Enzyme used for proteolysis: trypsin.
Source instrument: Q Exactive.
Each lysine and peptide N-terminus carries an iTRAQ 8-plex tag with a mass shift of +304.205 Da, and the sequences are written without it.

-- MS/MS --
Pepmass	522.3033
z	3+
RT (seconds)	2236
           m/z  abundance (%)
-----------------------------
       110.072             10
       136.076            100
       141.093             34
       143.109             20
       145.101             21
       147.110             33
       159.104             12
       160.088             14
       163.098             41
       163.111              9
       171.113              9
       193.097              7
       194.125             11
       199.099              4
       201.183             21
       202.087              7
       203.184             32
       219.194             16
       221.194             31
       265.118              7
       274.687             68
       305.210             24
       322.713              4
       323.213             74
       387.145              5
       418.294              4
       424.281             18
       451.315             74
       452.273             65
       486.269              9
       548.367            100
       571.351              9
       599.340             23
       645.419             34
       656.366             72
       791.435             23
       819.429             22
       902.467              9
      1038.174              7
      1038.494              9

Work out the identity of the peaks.
immonium Y (136.08) | int(YT) (265.12) | y2^2+ (274.69) | intact tag (305.21) | y3^2+ (323.21) | a1 (424.28) | y1 (451.32) | b1 (452.27) | y2 (548.37) | a2 (571.35) | b2 (599.34) | y3 (645.42) | b3 (656.37) | a4 (791.44) | b4 (819.43) | b5-H2O (902.47)

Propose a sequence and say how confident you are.
#1 FFGYTPPK (99%)

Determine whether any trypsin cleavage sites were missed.
Zero missed sites.

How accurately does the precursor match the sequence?
Calculated m/z 522.3043 implies an error of -1.9 ppm.

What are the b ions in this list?
b1, b2, b3 and b4.